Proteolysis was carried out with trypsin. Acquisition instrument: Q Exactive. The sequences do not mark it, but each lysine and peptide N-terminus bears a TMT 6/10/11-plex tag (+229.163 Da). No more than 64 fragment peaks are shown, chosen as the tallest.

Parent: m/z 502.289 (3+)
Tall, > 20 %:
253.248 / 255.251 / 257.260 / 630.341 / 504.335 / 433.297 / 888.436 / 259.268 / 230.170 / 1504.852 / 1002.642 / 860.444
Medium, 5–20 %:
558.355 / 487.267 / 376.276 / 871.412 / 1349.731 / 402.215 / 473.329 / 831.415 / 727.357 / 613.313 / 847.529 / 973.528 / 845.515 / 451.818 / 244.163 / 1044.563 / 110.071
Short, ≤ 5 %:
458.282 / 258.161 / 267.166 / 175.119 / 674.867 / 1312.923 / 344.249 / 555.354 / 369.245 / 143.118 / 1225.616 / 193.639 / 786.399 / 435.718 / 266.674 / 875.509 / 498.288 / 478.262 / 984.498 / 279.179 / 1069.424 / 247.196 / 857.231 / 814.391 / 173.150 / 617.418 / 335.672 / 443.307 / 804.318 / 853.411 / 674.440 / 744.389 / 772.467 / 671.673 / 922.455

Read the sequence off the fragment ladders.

The uncharged mass of the precursor at m/z 502.289 (3+) is 1503.845 Da.

The y ions, taken from the C-terminus, build up from water plus a proton (19.018):
y1 376.276: +357.258 = K(+229.16)
y2 433.297: +57.021 = G
y3 504.335: +71.038 = A
y4 617.418: +113.083 = L/I
y5 674.440: +57.022 = G
y 875.509: +201.069 = a gap, perhaps N + S
Gap from the last y ion to MH+: 629.34 = a gap that this step does not resolve

b series, read from the N-terminus, starting from a proton (1.007):
b 630.341: +629.334 = a gap that this step does not resolve
b 744.389: +114.048 = possibly N, or G + G
b 831.415: +87.026 = S
b 888.436: +57.021 = G

These steps get as far as <gap 629.334><gap 114.048>SGLAGK, leaving the gaps open. I and L are not distinguished.

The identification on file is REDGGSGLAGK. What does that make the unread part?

The gap of 629.334 is [TMT6plex]-RED, calculated 629.334.
The gap of 114.048 is GG, calculated 114.043.
Calculated mass 1503.841 Da; observed 1503.845 Da.

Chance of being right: 99%
Assignments:
376.276 y1
433.297 y2
504.335 y3
617.418 y4
674.440 y5
875.509 y8
193.639 b1^2+
258.161 b2^2+
630.341 b3
744.389 b5
831.415 b6
888.436 b7
498.288 b2-NH3
613.313 b3-NH3
335.672 b4-NH3^2+
727.357 b5-NH3
814.391 b6-NH3
871.412 b7-NH3
435.718 b7-H2O^2+
984.498 b8-NH3
860.444 a7
1504.852 prec
230.170 tag ion